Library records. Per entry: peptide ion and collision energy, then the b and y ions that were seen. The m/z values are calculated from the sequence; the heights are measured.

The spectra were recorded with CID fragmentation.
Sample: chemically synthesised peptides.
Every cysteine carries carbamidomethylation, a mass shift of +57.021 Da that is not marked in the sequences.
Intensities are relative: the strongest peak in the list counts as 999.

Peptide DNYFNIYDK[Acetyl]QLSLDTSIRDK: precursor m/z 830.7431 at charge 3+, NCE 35
[
(309.682, 10) y5++
(393.140, 90) b3+
(517.777, 30) y9++
(540.209, 40) b4+
(574.320, 30) y10++
(618.357, 10) y5+
(638.349, 40) y11++
(654.252, 30) b5+
(719.405, 30) y6+
(723.402, 70) y12++
(767.336, 90) b6+
(780.915, 140) y13++
(862.447, 999) y14++
(918.989, 310) y15++
(930.399, 10) b7+
(936.936, 30) b15++
(976.010, 879) y16++
(1049.544, 969) y17++
(1131.076, 400) y18++
]

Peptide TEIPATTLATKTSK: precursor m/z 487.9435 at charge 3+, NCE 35
[
(168.100, 20) y3++
(231.098, 450) b2+
(232.147, 40) y4++
(344.182, 160) b3+
(374.732, 10) y7++
(475.779, 50) y9++
(511.298, 10) y10++
(559.824, 999) y11++
(564.335, 10) y5+
(616.366, 809) y12++
(635.372, 20) y6+
(680.888, 80) y13++
]

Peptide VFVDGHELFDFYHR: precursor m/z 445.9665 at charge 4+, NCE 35
[
(247.144, 80) b2+
(312.178, 50) y2+
(440.876, 20) y10+++
(475.241, 10) y3+
(479.218, 60) y11+++
(512.241, 999) y12+++
(561.263, 340) y13+++
(580.275, 10) b10++
(660.810, 10) y10++
(718.323, 30) y11++
]

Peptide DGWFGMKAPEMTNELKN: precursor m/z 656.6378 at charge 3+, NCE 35
[
(261.156, 30) y2+
(359.135, 180) b3+
(374.240, 20) y3+
(425.210, 20) y7++
(503.282, 20) y4+
(506.203, 90) b4+
(538.258, 150) y9++
(560.250, 30) b10++
(563.225, 30) b5+
(573.777, 20) y10++
(617.325, 60) y5+
(625.770, 30) b11++
(637.824, 40) y11++
(676.294, 40) b12++
(694.265, 30) b6+
(703.344, 70) y12++
(718.373, 60) y6+
(731.855, 579) y13++
(733.316, 180) b13++
(797.837, 160) b14++
(805.389, 999) y14++
(822.360, 30) b7+
(849.413, 30) y7+
(854.379, 340) b15++
(893.397, 80) b8+
(898.429, 30) y15++
(918.426, 659) b16++
(1075.509, 20) y9+
(1119.493, 20) b10+
]

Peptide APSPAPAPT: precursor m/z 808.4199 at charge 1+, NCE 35
[
(256.129, 40) b3+
(353.182, 140) b4+
(385.208, 470) y4+
(424.219, 480) b5+
(456.245, 60) y5+
(521.272, 60) b6+
(553.298, 759) y6+
(592.309, 999) b7+
(640.330, 420) y7+
(689.362, 120) b8+
(737.383, 100) y8+
]

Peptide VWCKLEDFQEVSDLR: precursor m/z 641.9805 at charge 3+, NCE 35
[
(245.635, 10) y4++
(286.155, 210) b2+
(287.644, 30) b4++
(288.203, 230) y2+
(403.230, 130) y3+
(408.707, 30) b6++
(423.719, 70) y7++
(446.186, 80) b3+
(466.221, 20) b7++
(490.262, 639) y4+
(497.254, 80) y8++
(539.755, 100) b8++
(554.767, 60) y9++
(574.281, 40) b4+
(589.330, 569) y5+
(603.784, 420) b9++
(619.288, 80) y10++
(668.306, 500) b10++
(675.830, 40) y11++
(687.365, 70) b5+
(717.840, 160) b11++
(718.373, 769) y6+
(739.878, 130) y12++
(761.356, 120) b12++
(816.407, 120) b6+
(818.869, 210) b13++
(819.893, 999) y13++
(846.432, 120) y7+
(875.411, 20) b14++
(912.933, 50) y14++
(931.434, 90) b7+
(993.500, 30) y8+
(1078.503, 90) b8+
(1108.527, 40) y9+
(1206.561, 30) b9+
(1335.604, 20) b10+
]

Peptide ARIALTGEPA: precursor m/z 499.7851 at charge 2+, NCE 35
[
(187.108, 549) y2+
(228.146, 20) b2+
(341.230, 30) b3+
(342.214, 20) b7++
(373.172, 30) y4+
(406.735, 40) b8++
(412.267, 30) b4+
(455.261, 260) b9++
(464.267, 80) y9++
(474.219, 80) y5+
(525.351, 100) b5+
(587.304, 30) y6+
(626.398, 70) b6+
(683.420, 40) b7+
(771.425, 40) y8+
(812.462, 999) b8+
]

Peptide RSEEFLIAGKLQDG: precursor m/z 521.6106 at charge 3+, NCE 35
[
(191.066, 40) y2+
(344.685, 90) y7++
(381.693, 110) b6++
(401.227, 110) y8++
(432.209, 10) y4+
(438.235, 380) b7++
(457.769, 20) y9++
(473.753, 999) b8++
(502.226, 50) b4+
(560.304, 20) y5+
(566.311, 20) b10++
(617.325, 470) y6+
(622.854, 30) b11++
(649.294, 40) b5+
(686.883, 390) b12++
(688.362, 410) y7+
(744.396, 30) b13++
(762.378, 210) b6+
(801.446, 40) y8+
(875.462, 50) b7+
]

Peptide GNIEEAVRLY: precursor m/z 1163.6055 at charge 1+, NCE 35
[
(451.266, 50) y3+
(543.241, 20) b5+
(550.335, 50) y4+
(614.278, 80) b6+
(621.372, 470) y5+
(713.346, 70) b7+
(750.414, 599) y6+
(869.448, 999) b8+
(879.457, 40) y7+
(982.532, 340) b9+
(992.541, 100) y8+
(1106.584, 20) y9+
]